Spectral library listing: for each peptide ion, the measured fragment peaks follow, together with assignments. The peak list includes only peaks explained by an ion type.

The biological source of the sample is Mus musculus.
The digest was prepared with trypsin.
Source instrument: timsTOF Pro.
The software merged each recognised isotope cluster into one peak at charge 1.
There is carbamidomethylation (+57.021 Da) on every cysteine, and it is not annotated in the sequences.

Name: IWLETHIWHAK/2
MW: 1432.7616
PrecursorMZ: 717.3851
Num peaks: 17
272.175 7 a2
300.168 9 b2
355.205 4 y3
447.246 2 b7²⁺
541.287 9 y4
654.372 5 y5
780.401 4 b6
791.428 9 y6
892.477 12 y7
1021.517 9 y8
1134.601 24 y9
1188.628 5 a9
1216.619 3 b9
1287.657 4 b10
1303.662 5 y10-NH3
1320.682 24 y10
1433.756 100 precursor
Estimated probability: 99%

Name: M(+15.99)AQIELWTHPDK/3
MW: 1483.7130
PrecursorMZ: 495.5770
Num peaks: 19
248.629 7 y4²⁺
283.139 11 b3-CH4SO
347.135 23 b3
359.191 47 y3
396.225 14 b4-CH4SO
425.194 9 internal-WTH
460.222 11 b4
474.244 21 precursor-CH4SO³⁺
478.241 34 y4-H2O
525.266 12 b5-CH4SO
589.261 9 b5
597.294 100 y5
638.351 33 b6-CH4SO
685.317 14 b6-NH3
783.375 98 y6
896.466 24 y7
1007.488 21 y8-H2O
1025.502 13 y8
1248.637 36 y10-H2O
Estimated probability: 99%

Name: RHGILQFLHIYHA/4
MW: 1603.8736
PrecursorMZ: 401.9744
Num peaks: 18
227.113 30 y2
351.186 33 b3
364.237 21 internal-LHI
389.216 20 internal-LQF
390.179 52 y3
414.213 26 internal-HIY
436.275 100 a4
464.270 84 b4
503.262 26 y4
527.294 31 internal-LHIY
549.361 50 a5
577.359 95 b5
640.320 24 y5
705.412 66 b6
824.485 26 a7
852.487 22 b7
937.574 14 a8
965.568 21 b8
Estimated probability: 99%

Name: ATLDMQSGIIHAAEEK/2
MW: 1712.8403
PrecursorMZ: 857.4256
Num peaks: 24
330.165 1 internal-TLD
401.202 5 b4
405.195 2 y3
476.233 4 y4
514.232 2 b5-H2O
532.241 3 b5
547.268 7 y5
642.290 1 b6-H2O
660.300 2 b6
684.328 10 y6
747.332 1 b7
762.873 1 y14-NH3²⁺
797.413 7 y7
899.426 2 b9-H2O
910.495 1 y8
967.518 6 y9
1054.550 10 y10
1167.583 2 b11
1182.608 5 y11
1313.647 5 y12
1428.675 4 y13
1541.758 8 y14
1642.803 2 y15
1713.842 100 precursor
Estimated probability: 99%

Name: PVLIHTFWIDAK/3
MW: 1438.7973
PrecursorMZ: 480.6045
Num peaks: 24
218.153 21 y2
239.114 14 internal-HT
251.150 15 internal-IH
280.682 18 b5²⁺
306.158 13 internal-FW-CO
322.197 22 b6-H2O²⁺
331.200 20 b6²⁺
333.174 31 y3
334.154 14 internal-FW
395.732 14 b7-H2O²⁺
423.297 22 b4
435.202 27 internal-TFW
446.262 45 y4
632.338 45 y5
643.389 16 b6-H2O
661.403 27 b6
779.404 42 y6
808.469 27 b7
862.448 19 y7-H2O
880.453 78 y7
1017.510 100 y8
1112.589 35 y9-H2O
1225.686 18 y10-H2O
1324.742 15 y11-H2O
Estimated probability: 99%